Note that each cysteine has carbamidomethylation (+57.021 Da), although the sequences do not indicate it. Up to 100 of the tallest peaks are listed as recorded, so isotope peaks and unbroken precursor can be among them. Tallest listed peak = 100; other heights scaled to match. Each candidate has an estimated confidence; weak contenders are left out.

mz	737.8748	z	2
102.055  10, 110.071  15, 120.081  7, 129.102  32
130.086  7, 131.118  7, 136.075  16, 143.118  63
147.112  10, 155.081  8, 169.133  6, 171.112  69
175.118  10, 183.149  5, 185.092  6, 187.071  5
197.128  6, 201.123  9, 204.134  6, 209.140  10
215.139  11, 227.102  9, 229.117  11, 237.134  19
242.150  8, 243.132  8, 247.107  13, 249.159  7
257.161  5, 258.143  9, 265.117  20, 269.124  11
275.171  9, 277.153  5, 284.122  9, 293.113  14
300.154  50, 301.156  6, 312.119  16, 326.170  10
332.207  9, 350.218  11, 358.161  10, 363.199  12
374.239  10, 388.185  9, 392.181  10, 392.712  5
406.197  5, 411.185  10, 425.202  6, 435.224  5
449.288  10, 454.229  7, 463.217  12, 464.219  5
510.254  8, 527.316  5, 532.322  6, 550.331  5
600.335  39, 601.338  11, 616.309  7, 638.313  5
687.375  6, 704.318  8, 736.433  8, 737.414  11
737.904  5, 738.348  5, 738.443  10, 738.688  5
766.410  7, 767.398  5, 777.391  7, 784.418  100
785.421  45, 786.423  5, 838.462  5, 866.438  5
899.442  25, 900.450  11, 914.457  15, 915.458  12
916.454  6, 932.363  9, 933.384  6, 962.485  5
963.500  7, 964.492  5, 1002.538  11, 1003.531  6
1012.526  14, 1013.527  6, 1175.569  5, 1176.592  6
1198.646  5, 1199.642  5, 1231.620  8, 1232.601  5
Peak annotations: 784.418 -> y7, 171.112 -> b2, 143.118 -> a2, 300.154 -> b3, 785.421 -> y7+i, 600.335 -> y5, 129.102 -> y1-H2O, 899.442 -> y8, 265.117 -> int(EY-CO), 136.075 -> imm(Y), 1012.526 -> y9, 293.113 -> int(EY), 463.217 -> b4, 229.117 -> int(VE), 601.338 -> y5+i, 900.450 -> y8+i, 147.112 -> y1, 326.170 -> int(LDP), 102.055 -> imm(E), 411.185 -> int(PSPE), 374.239 -> y3, 392.181 -> int(VEY), 227.102 -> int(PE), 388.185 -> int(EYL-H2O), 258.143 -> y2-NH3, 275.171 -> y2, 201.123 -> int(VE-CO), 510.254 -> int(PSPEV), 249.159 -> int(YL-CO), 454.229 -> int(PEVQ), 130.086 -> y1-NH3, 766.410 -> y7-H2O, 301.156 -> b3+i, 1013.527 -> y9+i, 185.092 -> int(PS), 257.161 -> y2-H2O, 786.423 -> y7+2i, 435.224 -> a4, 767.398 -> y7-NH3, 638.313 -> int(PSPEVQ), 392.712 -> y7^2, 464.219 -> b4+i, 277.153 -> int(YL), 406.197 -> int(EYL)
Potential peptides:
- AVEYLDPSPEVQK - high, 99%
Mods: none
Chemical formula: C66H103N15O23
Theoretical neutral mass: 1473.7351 Da
Precursor error: -0.1 ppm
Matched intensity: 62%
Cleavages seen: 9 of 12
From protein: Mitotic checkpoint protein BUB3 (BUB3, O43684)
Position in protein: 204-216
Species: Homo sapiens
Residues the ladder does not order: A1-V2, P7-S8, P9-E10

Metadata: The sample was taken from Homo sapiens. Cells lysed in 8 M urea with iodoacetamide, sequential Lys-C/trypsin in-solution digestion, C18 Sep-Pak cleanup, 24 reversed-phase peptide fractions, LC-MS/MS on Q Exactive, Mascot search against Swiss-Prot. Sample details: run type: fraction series; strain: MHCC97H; material: cells; health: hepatocellular carcinoma; method: Q Exactive, data-dependent LC-MS/MS. The peptide ions were fragmented by HCD.